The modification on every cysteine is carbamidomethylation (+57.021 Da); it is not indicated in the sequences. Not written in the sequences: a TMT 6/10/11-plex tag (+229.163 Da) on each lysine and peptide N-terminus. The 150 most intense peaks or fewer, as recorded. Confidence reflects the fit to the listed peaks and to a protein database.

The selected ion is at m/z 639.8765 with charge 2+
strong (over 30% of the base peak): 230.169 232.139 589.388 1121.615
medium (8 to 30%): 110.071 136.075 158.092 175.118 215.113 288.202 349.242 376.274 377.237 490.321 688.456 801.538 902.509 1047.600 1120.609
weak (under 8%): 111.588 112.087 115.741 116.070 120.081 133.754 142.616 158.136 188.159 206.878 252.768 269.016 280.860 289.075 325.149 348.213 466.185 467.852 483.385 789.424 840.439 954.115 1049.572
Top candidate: FLVVIMDGR, probability 0.99
Elemental formula: C56[13C]4H100N13[15N]O14S
Calculated mass: 1277.7369 Da
Error: +1.2 ppm
Intensity explained: 62%
Bonds covered: 7 of 8
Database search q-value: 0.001
Source protein: VWFA domain-containing protein (NEMVEDRAFT_v1g207953, A7S7E3)
Observed mass: 1277.738 Da
Order not shown by the fragments: M6-D7
Fragment assignments:
  175.118 y1
  232.139 y2
  789.424 y7
  902.509 y8
  377.237 b1
  490.321 b2
  589.388 b3
  688.456 b4
  801.538 b5
  1047.600 b7
  158.092 y1-NH3
  215.113 y2-NH3
  349.242 a1
  112.087 imm(R-NH3)
  120.081 imm(F)
  230.169 whole tag

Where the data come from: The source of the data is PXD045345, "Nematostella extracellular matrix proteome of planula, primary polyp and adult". The origin of the sample is Nematostella vectensis. Sample conditions: material: decellularized mesoglea (extracellular matrix). The enzyme used for digestion was trypsin. Instrument: Q Exactive.